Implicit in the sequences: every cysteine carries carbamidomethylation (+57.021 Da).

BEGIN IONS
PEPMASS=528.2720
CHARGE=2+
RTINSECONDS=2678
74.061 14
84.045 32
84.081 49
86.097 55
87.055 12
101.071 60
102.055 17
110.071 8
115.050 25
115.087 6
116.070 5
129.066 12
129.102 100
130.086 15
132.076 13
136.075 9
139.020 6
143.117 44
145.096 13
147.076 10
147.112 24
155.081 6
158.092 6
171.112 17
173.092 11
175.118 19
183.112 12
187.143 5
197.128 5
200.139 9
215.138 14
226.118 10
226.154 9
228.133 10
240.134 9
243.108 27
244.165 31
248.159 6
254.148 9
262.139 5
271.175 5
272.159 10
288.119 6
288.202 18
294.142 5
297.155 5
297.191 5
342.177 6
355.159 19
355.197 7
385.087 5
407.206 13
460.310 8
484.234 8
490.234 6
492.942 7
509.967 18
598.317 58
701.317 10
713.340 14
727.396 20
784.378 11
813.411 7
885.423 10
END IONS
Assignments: y1 +K (147.11) | y2 +P (244.17) | y5 +PQE (598.32) | y6 +D (713.34) | y7 +A (784.38) | y8 +T (885.42) | b2 +GL (171.11) | b3 +T (272.16) | y1-H2O (129.10) | y1-NH3 (130.09) | y2-H2O (226.15) | y3-H2O (355.20) | y4-NH3 (484.23) | b3-H2O (254.15) | a2 (143.12) | int(TAD) (288.12) | int(PQE) (355.16) | T immonium (74.06) | E-H2O immonium (84.05) | K-NH3 immonium (84.08) | L/I immonium (86.10) | Q immonium (101.07) | E immonium (102.06)
Candidates:
- GLTADPQEPK (99%)
PTMs: none; Mass error: -0.0 ppm; Backbone bonds with an ion: 6 of 9

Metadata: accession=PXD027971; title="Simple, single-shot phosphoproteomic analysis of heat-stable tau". Species listed for the study: Macaca mulatta and Rattus norvegicus. Sample conditions: material: dorsolateral prefrontal cortex; time: 28.6 years of age; age group: aged; extract: heat-stable fraction, total lysate (unenriched). Protein cleavage by trypsin. Note that the instrument was Q Exactive.